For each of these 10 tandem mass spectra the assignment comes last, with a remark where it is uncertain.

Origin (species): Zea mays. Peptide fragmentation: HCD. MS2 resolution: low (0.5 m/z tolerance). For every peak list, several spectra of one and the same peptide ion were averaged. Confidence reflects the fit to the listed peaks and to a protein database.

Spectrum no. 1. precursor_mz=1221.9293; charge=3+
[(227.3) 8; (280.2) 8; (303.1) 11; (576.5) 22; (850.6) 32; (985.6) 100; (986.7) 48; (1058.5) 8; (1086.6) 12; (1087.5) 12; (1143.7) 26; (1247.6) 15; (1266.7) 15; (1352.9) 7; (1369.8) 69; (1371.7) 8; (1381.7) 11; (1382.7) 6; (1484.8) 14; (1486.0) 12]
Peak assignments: 303.1 -> y2 +QR, 576.5 -> y5 +TTA, 985.6 -> y9, 1086.6 -> y10 +T, 1143.7 -> y11 +G, 1369.8 -> y13 +PE, 1484.8 -> y14 +D, 850.6 -> b8, 1266.7 -> b12, 1381.7 -> b13 +D, 1352.9 -> y13-NH3, 986.7 -> y9 M+1, 1382.7 -> b13 M+1, 1486.0 -> y14 M+1
Interpretation: RPSVPTVIAETDDNANIAN[Deamidated]AEDPEGTPAQLTTAQR - very low / RPSVPTVIAETDDNAN[Deamidated]IANAEDPEGTPAQLTTAQR - very low / RPSVPTVIAETDDN[Deamidated]ANIANAEDPEGTPAQLTTAQR - very low

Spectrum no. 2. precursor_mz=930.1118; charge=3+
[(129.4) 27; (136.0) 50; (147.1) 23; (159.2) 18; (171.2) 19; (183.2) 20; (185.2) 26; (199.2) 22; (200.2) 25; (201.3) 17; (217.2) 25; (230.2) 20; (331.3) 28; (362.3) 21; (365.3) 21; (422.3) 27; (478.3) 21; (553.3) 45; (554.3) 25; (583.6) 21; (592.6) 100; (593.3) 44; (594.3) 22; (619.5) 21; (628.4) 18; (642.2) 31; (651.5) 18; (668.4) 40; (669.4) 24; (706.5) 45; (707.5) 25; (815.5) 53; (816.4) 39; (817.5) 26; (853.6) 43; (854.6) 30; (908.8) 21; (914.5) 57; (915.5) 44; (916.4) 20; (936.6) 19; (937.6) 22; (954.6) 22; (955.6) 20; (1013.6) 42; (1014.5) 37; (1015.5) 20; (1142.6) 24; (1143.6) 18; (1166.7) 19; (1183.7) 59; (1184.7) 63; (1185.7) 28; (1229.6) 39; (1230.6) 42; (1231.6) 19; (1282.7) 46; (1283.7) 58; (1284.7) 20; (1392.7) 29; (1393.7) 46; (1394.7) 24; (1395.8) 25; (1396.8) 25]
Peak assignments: 147.1 -> y1 +K, 365.3 -> y3 +SM, 183.2 -> y3 2+, 422.3 -> y4 +G, 553.3 -> y5 +M, 668.4 -> y6 +D, 815.5 -> y7 +F, 914.5 -> y8 +V, 1013.6 -> y9 +V, 1142.6 -> y10 +E, 1229.6 -> y11 +S, 1392.7 -> y12 +Y, 171.2 -> b3 2+ +VLQ, 478.3 -> b4 +H, 706.5 -> b6 +DL, 853.6 -> b7 +F, 954.6 -> b8 +T, 1184.7 -> b10 +N[Deamidated]D, 1283.7 -> b11 +V, 936.6 -> b8-H2O, 937.6 -> b8-NH3, 1166.7 -> b10-H2O, 185.2 -> a2, 136.0 -> Y immonium, 707.5 -> b6 M+1, 854.6 -> b7 M+1, 1143.6 -> y10 M+1, 1185.7 -> b10 M+1, 1284.7 -> b11 M+1
Interpretation: VLQHDLFTN[Deamidated]DVIYSEVVFDMGSMK - high

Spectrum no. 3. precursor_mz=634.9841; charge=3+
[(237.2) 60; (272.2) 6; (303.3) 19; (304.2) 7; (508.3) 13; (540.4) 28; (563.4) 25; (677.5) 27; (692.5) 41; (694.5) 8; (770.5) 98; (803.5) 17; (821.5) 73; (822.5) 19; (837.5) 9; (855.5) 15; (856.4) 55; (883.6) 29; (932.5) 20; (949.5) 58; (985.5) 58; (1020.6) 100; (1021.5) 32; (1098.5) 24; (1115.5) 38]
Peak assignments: 303.3 -> y2 +RK, 563.4 -> y4 +ME, 692.5 -> y5 +E, 821.5 -> y6 +E, 949.5 -> y7 +Q, 1020.6 -> y8 +A, 237.2 -> b2 +VH, 770.5 -> b7, 883.6 -> b8 +I, 803.5 -> y6-H2O, 932.5 -> y7-NH3, 855.5 -> a8, 822.5 -> y6 M+1, 1021.5 -> y8 M+1
Interpretation: VHGLAEYIAQEEMERK - high

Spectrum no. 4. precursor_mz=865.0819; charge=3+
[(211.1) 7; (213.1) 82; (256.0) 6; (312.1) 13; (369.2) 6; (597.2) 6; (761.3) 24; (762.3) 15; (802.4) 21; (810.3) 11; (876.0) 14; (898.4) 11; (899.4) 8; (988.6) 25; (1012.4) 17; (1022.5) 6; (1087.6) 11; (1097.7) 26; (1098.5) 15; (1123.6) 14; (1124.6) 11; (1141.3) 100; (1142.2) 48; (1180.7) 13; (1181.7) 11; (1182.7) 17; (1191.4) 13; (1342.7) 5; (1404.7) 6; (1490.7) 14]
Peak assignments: 761.3 -> y7, 898.4 -> y8 +H, 1012.4 -> y9 +N, 1490.7 -> y13, 802.4 -> y14 2+ +L, 876.0 -> y15 2+ +M[Oxidation], 1097.7 -> y19 2+, 1191.4 -> y21 2+ +VS, 213.1 -> b2 +VL, 312.1 -> b3 +V, 988.6 -> y17-H2O 2+, 1141.3 -> y20 2+ or y10, 762.3 -> y7 M+1, 899.4 -> y8 M+1
Interpretation: VLVSSNQN[Deamidated]M[Oxidation]LSYVENHNQSISGR - low / VLVSSN[Deamidated]QNM[Oxidation]LSYVENHNQSISGR - very low / VLVSSNQ[Deamidated]NM[Oxidation]LSYVENHNQSISGR - very low

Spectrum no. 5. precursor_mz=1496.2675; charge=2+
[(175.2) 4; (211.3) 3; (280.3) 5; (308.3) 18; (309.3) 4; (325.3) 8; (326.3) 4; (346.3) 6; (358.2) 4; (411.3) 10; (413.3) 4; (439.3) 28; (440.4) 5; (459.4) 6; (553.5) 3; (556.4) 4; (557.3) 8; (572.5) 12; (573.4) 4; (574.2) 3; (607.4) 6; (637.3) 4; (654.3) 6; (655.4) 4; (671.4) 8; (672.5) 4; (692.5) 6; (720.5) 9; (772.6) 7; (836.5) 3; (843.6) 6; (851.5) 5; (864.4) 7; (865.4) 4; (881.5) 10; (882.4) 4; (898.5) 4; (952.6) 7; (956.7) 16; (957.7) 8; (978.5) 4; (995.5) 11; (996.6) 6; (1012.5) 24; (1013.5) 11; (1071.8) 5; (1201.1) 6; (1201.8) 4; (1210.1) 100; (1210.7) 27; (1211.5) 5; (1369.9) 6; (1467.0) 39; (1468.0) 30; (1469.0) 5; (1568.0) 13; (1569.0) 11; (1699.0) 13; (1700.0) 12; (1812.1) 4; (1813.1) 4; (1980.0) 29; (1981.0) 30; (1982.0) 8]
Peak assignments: 175.2 -> y1 +R, 346.3 -> y3 +GN, 459.4 -> y4 +L, 572.5 -> y5 +L, 772.6 -> y7 +TV, 843.6 -> y8 +A, 956.7 -> y9 +L, 1071.8 -> y10 +D, 1369.9 -> y14, 1467.0 -> y15 +P, 1568.0 -> y16 +T, 1699.0 -> y17 +M, 1812.1 -> y18 +I, 1210.1 -> y24 2+, 881.5 -> b8, 1012.5 -> b9 +M, 556.4 -> b5-H2O, 557.3 -> b5-NH3, 654.3 -> b6-NH3, 864.4 -> b8-NH3, 995.5 -> b9-NH3, 573.4 -> y5 M+1, 865.4 -> b8-NH3 M+1, 882.4 -> b8 M+1, 957.7 -> y9 M+1, 996.6 -> b9-NH3 M+1, 1013.5 -> b9 M+1, 1468.0 -> y15 M+1, 1569.0 -> y16 M+1, 1700.0 -> y17 M+1, 1813.1 -> y18 M+1
Interpretation: SENENPPLMPAIMTPGGALDLATVLLGNR - high

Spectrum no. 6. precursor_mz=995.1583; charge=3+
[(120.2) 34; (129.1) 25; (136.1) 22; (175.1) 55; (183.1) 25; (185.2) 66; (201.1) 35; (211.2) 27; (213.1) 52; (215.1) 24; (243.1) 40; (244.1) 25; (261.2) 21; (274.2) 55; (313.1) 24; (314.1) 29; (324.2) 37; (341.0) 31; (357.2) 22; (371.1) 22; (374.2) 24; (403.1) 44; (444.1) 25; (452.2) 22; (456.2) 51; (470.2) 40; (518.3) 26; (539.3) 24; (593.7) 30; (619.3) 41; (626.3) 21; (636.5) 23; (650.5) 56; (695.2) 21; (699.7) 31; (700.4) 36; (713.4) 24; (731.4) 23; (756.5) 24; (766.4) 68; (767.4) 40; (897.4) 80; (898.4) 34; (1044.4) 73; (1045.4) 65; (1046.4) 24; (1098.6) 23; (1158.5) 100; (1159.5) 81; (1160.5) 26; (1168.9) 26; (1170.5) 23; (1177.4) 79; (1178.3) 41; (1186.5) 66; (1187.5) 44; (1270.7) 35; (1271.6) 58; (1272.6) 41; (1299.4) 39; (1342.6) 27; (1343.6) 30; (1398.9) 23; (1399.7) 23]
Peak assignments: 175.1 -> y1 +R, 274.2 -> y2 +V, 403.1 -> y3 +E, 518.3 -> y4 +D, 619.3 -> y5 +T, 766.4 -> y6 +F, 897.4 -> y7 +M, 1044.4 -> y8 +F, 1159.5 -> y9 +N[Deamidated], 1272.6 -> y10 +L, 1343.6 -> y11 +A, 1170.5 -> y20 2+, 213.1 -> b2 +VL, 357.2 -> b4 +GS, 470.2 -> b5 +L, 731.4 -> b8 +SSS, 1186.5 -> b12, 1299.4 -> b13 +I, 650.5 -> b13 2+, 699.7 -> b14 2+ +V, 756.5 -> b15 2+ +L, 452.2 -> b5-H2O, 539.3 -> b6-H2O, 626.3 -> b7-H2O, 713.4 -> b8-H2O, 185.2 -> a2, 120.2 -> F immonium, 767.4 -> y6 M+1, 898.4 -> y7 M+1, 1160.5 -> y9 M+1, 1187.5 -> b12 M+1
Interpretation: VLGSLSSSPDQDIVLEALN[Deamidated]FMFTDEVR - fairly high / VLGSLSSSPDQ[Deamidated]DIVLEALNFMFTDEVR - very low

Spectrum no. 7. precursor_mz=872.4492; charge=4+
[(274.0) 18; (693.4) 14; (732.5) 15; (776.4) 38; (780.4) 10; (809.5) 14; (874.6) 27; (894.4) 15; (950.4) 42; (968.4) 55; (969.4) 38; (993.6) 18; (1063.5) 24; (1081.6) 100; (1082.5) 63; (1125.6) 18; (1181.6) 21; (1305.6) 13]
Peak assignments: 776.4 -> y6, 874.6 -> y15 2+, 1125.6 -> y21 2+, 274.0 -> b2 +SW, 968.4 -> b9, 1081.6 -> b10 +I, 1063.5 -> b10-H2O, 894.4 -> y16-NH3 2+ or y16-H2O 2+, 950.4 -> b9-H2O or y17-H2O 2+, 969.4 -> b9 M+1, 1082.5 -> b10 M+1
Interpretation: SWDGPKPISIVGSTGSIGTQ[Deamidated]TLDIVAENPDKFR - very low / SWDGPKPISIVGSTGSIGTQTLDIVAEN[Deamidated]PDKFR - very low

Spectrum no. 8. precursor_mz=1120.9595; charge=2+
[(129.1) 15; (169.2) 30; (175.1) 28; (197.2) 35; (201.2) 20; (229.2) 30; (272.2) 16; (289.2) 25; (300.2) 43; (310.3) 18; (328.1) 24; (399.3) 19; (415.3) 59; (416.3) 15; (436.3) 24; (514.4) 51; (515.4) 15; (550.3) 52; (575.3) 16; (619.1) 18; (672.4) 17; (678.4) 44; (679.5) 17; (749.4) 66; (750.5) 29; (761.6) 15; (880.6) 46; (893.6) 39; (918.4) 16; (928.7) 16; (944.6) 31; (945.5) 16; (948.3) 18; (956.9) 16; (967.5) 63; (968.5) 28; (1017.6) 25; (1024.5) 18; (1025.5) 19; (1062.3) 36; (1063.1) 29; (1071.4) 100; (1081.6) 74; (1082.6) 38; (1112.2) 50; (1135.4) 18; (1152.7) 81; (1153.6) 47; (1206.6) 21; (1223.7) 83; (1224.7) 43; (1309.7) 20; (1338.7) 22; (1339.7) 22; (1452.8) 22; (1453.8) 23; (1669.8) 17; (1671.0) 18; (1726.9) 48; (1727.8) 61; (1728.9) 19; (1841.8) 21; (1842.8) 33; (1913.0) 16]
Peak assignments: 175.1 -> y1 +R, 289.2 -> y2 +N, 436.3 -> y3 +F, 550.3 -> y4 +N, 678.4 -> y5 +Q, 749.4 -> y6 +A, 880.6 -> y7 +M, 967.5 -> y8 +S, 1082.6 -> y9 +N[Deamidated], 1153.6 -> y10 +A, 1224.7 -> y11 +A, 1339.7 -> y12 +D, 1453.8 -> y13 +N, 1727.8 -> y16 +GGC[Carbamidomethyl], 1842.8 -> y17 +N[Deamidated], 197.2 -> b2 +VP, 328.1 -> b3 +M, 399.3 -> b4 +A, 514.4 -> b5 +N[Deamidated], 1017.6 -> b10, 272.2 -> y2-NH3, 1206.6 -> y11-H2O, 310.3 -> b3-H2O, 169.2 -> a2, 300.2 -> a3, 1112.2 -> precursor-H2O 2+, 515.4 -> b5 M+1, 679.5 -> y5 M+1, 750.5 -> y6 M+1, 968.5 -> y8 M+1, 1728.9 -> y16 M+1
Interpretation: VPMAN[Deamidated]GGC[Carbamidomethyl]NDAAN[Deamidated]SMAQNFNR - low / VPMAN[Deamidated]GGC[Carbamidomethyl]N[Deamidated]DAANSMAQNFNR - low

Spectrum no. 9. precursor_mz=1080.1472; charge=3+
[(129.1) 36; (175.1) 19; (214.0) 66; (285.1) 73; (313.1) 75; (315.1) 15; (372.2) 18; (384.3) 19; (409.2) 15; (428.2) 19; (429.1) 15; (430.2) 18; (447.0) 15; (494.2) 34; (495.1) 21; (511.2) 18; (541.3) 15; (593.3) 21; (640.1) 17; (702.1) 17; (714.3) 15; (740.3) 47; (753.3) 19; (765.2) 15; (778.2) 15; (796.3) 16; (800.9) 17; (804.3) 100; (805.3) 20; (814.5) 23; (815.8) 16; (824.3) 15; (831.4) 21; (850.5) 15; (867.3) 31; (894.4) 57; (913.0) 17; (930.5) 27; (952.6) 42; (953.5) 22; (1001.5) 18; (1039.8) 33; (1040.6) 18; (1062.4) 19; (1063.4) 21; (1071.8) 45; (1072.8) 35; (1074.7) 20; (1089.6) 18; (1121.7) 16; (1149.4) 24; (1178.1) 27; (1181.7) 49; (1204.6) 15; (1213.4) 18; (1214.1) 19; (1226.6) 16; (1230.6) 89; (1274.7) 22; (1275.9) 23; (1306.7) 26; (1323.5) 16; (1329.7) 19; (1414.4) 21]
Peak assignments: 494.2 -> y4, 593.3 -> y5 +V, 804.3 -> y7 +PN, 1226.6 -> y10 +C[Carbamidomethyl]M[Oxidation]D, 1071.8 -> y18 2+, 1121.7 -> y19 2+ +V, 1178.1 -> y20 2+ +L, 1213.4 -> y21 2+ +A, 1306.7 -> y22 2+ +W, 1414.4 -> y24 2+ +TN, 214.0 -> b3 +VGG, 313.1 -> b4 +V, 1323.5 -> b24 2+, 1204.6 -> y21-H2O 2+, 796.3 -> b8-NH3, 129.1 -> a2 or y1-H2O, 805.3 -> y7 M+1
Interpretation: VGGVVTNWALVSM[Oxidation]NHDTQSC[Carbamidomethyl]M[Oxidation]DPNVM[Oxidation]EAK - fairly high

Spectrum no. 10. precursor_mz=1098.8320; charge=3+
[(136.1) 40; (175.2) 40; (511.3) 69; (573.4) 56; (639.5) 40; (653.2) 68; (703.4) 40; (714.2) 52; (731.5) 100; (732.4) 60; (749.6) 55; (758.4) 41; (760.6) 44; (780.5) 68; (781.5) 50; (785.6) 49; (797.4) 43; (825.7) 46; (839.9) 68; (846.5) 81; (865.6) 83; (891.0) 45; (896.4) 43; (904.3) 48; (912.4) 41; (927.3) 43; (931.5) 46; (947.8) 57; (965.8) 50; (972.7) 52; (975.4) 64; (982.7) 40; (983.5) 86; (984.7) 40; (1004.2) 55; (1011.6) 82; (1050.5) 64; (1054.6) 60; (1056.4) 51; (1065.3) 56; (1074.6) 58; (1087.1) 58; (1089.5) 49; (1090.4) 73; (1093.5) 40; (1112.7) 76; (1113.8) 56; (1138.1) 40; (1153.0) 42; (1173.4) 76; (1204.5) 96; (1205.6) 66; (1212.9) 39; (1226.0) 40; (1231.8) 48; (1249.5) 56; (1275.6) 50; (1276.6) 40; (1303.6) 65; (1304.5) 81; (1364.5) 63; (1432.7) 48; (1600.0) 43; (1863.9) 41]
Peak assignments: 511.3 -> y4, 825.7 -> y7 +NSI, 912.4 -> y8 +S, 983.5 -> y9 +A, 1112.7 -> y10 +E, 731.5 -> b6, 846.5 -> b7 +D, 975.4 -> b8 +E, 1090.4 -> b9 +D, 1204.5 -> b10 +N, 1303.6 -> b11 +V, 1432.7 -> b12 +Q[Deamidated], 136.1 -> Y immonium, 732.4 -> b6 M+1, 984.7 -> y9 M+1, 1113.8 -> y10 M+1, 1205.6 -> b10 M+1
Interpretation: RSENMIDEDNVQ[Deamidated]TYGNDTVEASNSIHQVK - very low / RSENMIDEDNVQTYGN[Deamidated]DTVEASNSIHQVK - very low / RSENMIDEDN[Deamidated]VQTYGNDTVEASNSIHQVK - very low